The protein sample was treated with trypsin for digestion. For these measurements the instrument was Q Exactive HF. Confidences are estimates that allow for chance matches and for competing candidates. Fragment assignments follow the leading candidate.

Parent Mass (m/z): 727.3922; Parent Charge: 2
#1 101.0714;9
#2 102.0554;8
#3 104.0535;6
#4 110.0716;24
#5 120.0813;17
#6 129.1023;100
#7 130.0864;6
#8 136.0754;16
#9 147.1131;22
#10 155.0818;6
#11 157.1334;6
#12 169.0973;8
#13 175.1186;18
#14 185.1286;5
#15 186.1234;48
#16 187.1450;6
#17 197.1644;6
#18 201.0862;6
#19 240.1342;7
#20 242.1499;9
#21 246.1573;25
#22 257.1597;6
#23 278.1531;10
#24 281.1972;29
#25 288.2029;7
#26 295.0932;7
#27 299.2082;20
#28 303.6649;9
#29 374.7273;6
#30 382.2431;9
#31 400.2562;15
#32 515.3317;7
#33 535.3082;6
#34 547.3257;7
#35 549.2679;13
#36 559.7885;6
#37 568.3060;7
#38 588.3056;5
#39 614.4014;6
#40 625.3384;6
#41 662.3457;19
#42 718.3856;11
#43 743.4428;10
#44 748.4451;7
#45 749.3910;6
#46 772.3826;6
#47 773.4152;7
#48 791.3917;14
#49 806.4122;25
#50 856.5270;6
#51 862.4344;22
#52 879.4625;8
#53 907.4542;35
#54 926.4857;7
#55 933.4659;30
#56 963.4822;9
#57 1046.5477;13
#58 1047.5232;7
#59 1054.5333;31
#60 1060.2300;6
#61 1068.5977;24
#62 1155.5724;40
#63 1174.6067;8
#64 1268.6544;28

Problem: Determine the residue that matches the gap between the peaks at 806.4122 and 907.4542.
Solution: The residue matching the gap of 101.0420 is threonine (T), residue mass 101.0477.

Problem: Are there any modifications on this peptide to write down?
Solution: No, none.

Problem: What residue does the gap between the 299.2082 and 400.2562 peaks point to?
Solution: The observed gap, 101.0480, agrees with the residue mass of threonine (T), 101.0477.

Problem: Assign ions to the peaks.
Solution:
| m/z | ion |
|---|---|
| 147.1131 | y1 +K |
| 278.1531 | y2 +M |
| 549.2679 | y5 +GDV |
| 662.3457 | y6 +L |
| 749.3910 | y7 +S |
| 806.4122 | y8 +G |
| 907.4542 | y9 +T |
| 1054.5333 | y10 +F |
| 1155.5724 | y11 +T |
| 1268.6544 | y12 +L |
| 186.1234 | b2 +GK |
| 299.2082 | b3 +L |
| 400.2562 | b4 +T |
| 547.3257 | b5 +F |
| 129.1023 | y1-H2O |
| 130.0864 | y1-NH3 |
| 169.0973 | b2-NH3 |
| 281.1972 | b3-H2O |
| 382.2431 | b4-H2O |
| 718.3856 | parent-H2O(2+) |
| 104.0535 | imm M |
| 120.0813 | imm F |

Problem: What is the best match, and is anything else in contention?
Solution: {"GKLTFTGSLGDVMK": "very strong, 99%"}

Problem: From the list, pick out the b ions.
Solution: b2, b3, b4 and b5.

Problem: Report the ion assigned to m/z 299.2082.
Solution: The ion b3 gives the peak at m/z 299.2082; it corresponds to the first 3 residues (GKL), charge 1+.